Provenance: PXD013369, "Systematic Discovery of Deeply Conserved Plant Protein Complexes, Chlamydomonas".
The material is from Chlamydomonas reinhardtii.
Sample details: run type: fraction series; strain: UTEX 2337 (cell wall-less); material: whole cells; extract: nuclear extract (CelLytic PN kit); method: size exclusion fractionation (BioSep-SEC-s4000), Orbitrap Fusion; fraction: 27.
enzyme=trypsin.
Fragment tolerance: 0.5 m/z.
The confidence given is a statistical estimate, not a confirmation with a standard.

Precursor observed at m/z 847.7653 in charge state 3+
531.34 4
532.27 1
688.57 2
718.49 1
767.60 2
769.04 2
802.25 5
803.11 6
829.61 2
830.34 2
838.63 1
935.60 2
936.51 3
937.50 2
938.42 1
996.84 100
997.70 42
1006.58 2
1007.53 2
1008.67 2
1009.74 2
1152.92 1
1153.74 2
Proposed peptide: (-17.03)-QQELLAAAQAAVAMRRMASNANSR
Confidence in the match: about even, 60%
Other candidates: none
Neutral mass: 2540.274 Da
Fragment matches: 936.51 b9, 937.50 b9 isotope